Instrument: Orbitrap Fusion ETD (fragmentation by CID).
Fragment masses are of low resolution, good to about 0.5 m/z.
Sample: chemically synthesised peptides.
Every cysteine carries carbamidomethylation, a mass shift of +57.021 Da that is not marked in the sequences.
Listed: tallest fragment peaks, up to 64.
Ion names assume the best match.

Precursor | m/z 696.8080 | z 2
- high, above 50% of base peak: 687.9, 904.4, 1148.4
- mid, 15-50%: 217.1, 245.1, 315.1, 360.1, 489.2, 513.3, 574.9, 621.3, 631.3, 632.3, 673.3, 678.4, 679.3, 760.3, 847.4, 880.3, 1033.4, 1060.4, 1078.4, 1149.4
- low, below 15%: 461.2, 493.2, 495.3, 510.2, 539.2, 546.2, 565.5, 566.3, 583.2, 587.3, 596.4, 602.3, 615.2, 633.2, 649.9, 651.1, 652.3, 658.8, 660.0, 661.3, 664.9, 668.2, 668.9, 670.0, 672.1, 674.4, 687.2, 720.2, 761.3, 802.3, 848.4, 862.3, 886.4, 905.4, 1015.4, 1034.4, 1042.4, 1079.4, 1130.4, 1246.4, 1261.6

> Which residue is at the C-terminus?
Lysine (K)

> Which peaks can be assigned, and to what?
y3 = 315.1; y5 = 513.3; y6 = 673.3; y7 = 760.3; y8 = 847.4; y9 = 904.4; y10 = 1033.4; y11 = 1148.4; y11++ = 574.9; y12 = 1261.6; y12++ = 631.3; b2 = 245.1; b3 = 360.1; b4 = 489.2; b5 = 546.2; b7 = 720.2; b8 = 880.3; b10 = 1078.4; b12 = 1246.4; y5-H2O = 495.3; y9-H2O = 886.4; y10-H2O = 1015.4; y11-H2O = 1130.4; b6-H2O = 615.2; b8-H2O = 862.3; b10-H2O = 1060.4; a2 = 217.1; a4 = 461.2; precursor-H2O++ = 687.9; y6 iso1 = 674.4; y7 iso1 = 761.3; y8 iso1 = 848.4; y9 iso1 = 905.4; y10 iso1 = 1034.4; b10 iso1 = 1079.4; y11 iso1 = 1149.4

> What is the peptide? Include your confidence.
  MLDEGSSCPTPAK: almost certain, 99%